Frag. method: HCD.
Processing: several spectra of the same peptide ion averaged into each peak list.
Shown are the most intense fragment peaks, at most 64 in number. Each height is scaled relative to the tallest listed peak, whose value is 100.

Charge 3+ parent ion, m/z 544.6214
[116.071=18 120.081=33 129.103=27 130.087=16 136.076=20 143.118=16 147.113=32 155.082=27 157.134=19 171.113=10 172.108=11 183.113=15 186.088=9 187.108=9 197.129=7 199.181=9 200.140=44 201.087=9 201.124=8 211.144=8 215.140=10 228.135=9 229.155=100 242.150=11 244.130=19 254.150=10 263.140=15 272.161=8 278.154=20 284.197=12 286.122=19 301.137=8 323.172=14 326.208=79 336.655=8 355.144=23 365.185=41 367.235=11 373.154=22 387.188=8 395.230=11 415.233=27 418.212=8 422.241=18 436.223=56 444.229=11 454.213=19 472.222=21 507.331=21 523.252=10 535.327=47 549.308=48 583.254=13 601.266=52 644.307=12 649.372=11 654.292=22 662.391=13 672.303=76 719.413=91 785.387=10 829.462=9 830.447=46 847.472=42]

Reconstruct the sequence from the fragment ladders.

The uncharged mass of the precursor at m/z 544.6214 (3+) is 1630.842 Da.

With water plus a proton (19.018) as the starting point, the y ladder from the C-terminus reads:
y1 147.113: +128.095 = K
y2 278.154: +131.041 = M
y3 365.185: +87.031 = S
y4 436.223: +71.038 = A
y5 549.308: +113.085 = L/I
y6 662.391: +113.083 = L/I
y7 719.413: +57.022 = G
y8 847.472: +128.059 = Q
From: last y ion; to: whole peptide (MH+); difference: 784.38 = an unresolved gap

b series read N-terminus first; origin at a proton (1.007):
b2 155.082: +154.075 = a gap that could be G + P
b3 286.122: +131.040 = M
b4 373.154: +87.032 = S
b5 472.222: +99.068 = V
b6 601.266: +129.044 = E
b7 672.303: +71.037 = A
b8 785.387: +113.084 = L/I

From these steps alone: {154.075}MSVEALQGLLASMK. L = Leu or Ile.

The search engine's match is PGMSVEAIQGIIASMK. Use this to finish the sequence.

PG accounts for the 154.075 gap (calc. 154.074).
Peptide mass: 1630.842 Da (calculated).

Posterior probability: 99%
Peaks accounted for: 129.103 y1-H2O+; 130.087 y1-NH3+; 143.118 int. GI-CO; 147.113 y1+; 155.082 b2+; 171.113 int. GI; 186.088 int. QG; 187.108 int. SV; 201.087 int. EA; 242.150 int. IQ; 254.150 int. IAS-H2O; 272.161 int. IAS; 278.154 y2+; 284.197 int. GII; 286.122 b3+; 355.144 b4-H2O+; 365.185 y3+; 373.154 b4+; 387.188 int. SVEA; 415.233 y8-H2O++; 418.212 y4-H2O+; 436.223 y4+; 444.229 a5+; 454.213 b5-H2O+; 472.222 b5+; 549.308 y5+; 583.254 b6-H2O+; 601.266 b6+; 644.307 a7+; 654.292 b7-H2O+; 662.391 y6+; 672.303 b7+; 719.413 y7+; 785.387 b8+; 829.462 y8-H2O+; 830.447 y8-NH3+; 847.472 y8+